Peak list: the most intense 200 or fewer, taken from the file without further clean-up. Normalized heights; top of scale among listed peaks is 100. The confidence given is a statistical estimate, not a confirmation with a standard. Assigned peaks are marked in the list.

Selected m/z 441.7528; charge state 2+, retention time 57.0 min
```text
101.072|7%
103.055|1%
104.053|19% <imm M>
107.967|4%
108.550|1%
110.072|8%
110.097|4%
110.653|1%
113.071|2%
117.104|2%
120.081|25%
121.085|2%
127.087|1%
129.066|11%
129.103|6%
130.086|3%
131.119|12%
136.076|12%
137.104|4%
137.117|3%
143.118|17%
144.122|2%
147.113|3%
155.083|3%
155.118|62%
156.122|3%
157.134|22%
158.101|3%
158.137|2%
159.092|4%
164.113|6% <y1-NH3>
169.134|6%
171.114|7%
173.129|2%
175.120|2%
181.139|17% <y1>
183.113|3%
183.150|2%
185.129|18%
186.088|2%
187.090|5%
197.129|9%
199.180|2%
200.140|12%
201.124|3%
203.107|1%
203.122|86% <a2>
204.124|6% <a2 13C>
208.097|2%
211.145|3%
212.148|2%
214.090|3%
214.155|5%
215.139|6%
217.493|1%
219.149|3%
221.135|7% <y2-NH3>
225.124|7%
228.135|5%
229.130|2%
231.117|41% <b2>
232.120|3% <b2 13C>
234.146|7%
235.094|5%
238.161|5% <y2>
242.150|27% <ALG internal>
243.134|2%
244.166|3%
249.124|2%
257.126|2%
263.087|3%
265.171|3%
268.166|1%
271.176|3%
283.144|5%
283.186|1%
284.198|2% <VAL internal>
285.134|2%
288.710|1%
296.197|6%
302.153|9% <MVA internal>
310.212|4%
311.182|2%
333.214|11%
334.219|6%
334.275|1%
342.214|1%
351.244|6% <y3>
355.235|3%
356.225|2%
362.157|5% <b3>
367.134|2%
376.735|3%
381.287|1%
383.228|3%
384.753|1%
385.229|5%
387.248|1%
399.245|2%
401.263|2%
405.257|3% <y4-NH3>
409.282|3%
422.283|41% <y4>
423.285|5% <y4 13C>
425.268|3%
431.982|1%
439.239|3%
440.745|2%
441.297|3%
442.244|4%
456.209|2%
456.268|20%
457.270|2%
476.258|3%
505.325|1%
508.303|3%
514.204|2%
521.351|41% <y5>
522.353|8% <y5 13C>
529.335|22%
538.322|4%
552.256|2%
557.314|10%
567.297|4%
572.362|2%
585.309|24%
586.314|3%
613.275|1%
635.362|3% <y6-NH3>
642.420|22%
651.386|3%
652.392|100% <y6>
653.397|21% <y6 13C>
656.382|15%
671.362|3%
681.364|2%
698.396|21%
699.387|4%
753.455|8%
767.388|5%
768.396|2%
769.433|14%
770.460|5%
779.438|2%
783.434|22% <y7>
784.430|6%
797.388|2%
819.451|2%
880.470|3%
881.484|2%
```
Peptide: VMMVALGR(+6), 99%
PTMs: a heavy SILAC label on R8; Molecular formula: C31[13C]6H69N11O9S2; Calculated mass: 881.4922 Da; Bond coverage: 7 of 7; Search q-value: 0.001; Protein match: mRNA turnover protein 4 homolog (MRTO4, Q9UKD2)

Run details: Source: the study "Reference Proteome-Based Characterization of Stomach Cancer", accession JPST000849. The sample derives from Homo sapiens. Experimental condition: strain: SNU-1; material: cells; health: stomach cancer; fraction: fraction 7. The peptides result from digestion with trypsin. Recorded with HCD fragmentation (instrument: Q Exactive).